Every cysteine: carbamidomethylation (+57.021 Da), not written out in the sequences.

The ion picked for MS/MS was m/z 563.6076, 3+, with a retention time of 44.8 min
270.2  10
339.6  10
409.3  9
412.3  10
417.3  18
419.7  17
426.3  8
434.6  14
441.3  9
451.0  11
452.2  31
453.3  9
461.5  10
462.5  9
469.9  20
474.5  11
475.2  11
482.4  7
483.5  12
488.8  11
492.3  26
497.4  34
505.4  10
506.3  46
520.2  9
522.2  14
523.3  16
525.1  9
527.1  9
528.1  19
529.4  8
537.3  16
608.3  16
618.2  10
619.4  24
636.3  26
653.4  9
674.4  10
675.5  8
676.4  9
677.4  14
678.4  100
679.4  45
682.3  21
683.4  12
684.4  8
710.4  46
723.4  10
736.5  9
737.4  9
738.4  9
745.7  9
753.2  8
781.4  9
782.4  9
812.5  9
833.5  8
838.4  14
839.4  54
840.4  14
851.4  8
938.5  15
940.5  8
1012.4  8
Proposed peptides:
- EHGVGGVSQCPEPGLR[Label:13C(6)15N(4)] [99%]
Elemental formula: C63[13C]6H111N19[15N]4O24S
Bonds covered: 6 of 15
Organism: Homo sapiens
Observed mass: 1687.801 Da
Order taken from the database: E1-G6, P11-E12, P13-R16
Explained peaks:
  678.4 y6
  506.3 b10^2+
  679.4 y6 isotope
  497.4 b10-18^2+
  452.2 y4
  636.3 b7
  619.4 b12^2+
  417.3 b9-18^2+
  419.7 y7^2+
  537.3 b6
  608.3 a7
  838.4 y7
  723.4 b8
  527.1 y9^2+
  453.3 y4 isotope
  851.4 b9
  426.3 b9^2+

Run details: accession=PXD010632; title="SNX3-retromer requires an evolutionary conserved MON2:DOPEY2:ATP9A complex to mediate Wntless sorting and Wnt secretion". Sampled organism(s): Homo sapiens. Sample details: strain: RPE-1; material: cell lysate; extract: GFP nanotrap immunoprecipitation; silac channels: GFP (light), GFP-SNX3 (medium), GFP-SNX12 (heavy). The digesting enzyme was trypsin. Spectra were recorded on LTQ Orbitrap Velos using CID fragmentation. Expect fragment mass errors of up to 0.5 m/z.